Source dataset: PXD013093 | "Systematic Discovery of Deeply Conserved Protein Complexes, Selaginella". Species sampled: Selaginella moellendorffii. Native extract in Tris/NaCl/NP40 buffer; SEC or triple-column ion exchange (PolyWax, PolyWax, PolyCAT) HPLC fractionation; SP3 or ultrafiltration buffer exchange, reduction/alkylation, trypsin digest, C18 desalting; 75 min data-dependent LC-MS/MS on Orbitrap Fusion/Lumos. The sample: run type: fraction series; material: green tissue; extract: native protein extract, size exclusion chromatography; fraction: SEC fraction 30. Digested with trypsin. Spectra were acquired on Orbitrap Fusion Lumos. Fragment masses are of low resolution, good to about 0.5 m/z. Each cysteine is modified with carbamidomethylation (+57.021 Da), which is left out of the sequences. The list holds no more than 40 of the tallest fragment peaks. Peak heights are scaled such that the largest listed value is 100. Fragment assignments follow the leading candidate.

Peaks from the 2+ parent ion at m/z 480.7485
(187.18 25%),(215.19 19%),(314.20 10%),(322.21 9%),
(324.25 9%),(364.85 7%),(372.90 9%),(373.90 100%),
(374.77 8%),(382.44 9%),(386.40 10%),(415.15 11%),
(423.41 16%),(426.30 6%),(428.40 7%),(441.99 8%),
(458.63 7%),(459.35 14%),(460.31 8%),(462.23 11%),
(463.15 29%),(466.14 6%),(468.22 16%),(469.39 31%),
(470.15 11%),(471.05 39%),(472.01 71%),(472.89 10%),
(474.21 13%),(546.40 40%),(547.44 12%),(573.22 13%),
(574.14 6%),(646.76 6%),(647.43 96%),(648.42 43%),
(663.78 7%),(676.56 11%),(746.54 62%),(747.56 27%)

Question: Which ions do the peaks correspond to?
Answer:
322.21 y2+
459.35 y3+
546.40 y4+
647.43 y5+
324.25 y5++
746.54 y6+
373.90 y6++
423.41 y7++
215.19 b2+
314.20 b3+
364.85 y6-H2O++
187.18 a2+
472.01 p-H2O++
547.44 y4+ iso1
648.42 y5+ iso1
747.56 y6+ iso1

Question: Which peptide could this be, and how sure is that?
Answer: DVVTSHFR (0.99)

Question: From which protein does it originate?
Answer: Peroxidase (SELMODRAFT_236348, D8T7T7), residues 39 to 46 (not unique: other genes encoding it, 1).

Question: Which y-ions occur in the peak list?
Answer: y2, y3, y4, y5, y6 and y7.

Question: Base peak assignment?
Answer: The peak at m/z 373.90 is the ion y6++, which here means the last 6 residues (VTSHFR), charge 2+.

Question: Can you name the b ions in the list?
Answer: b2 and b3.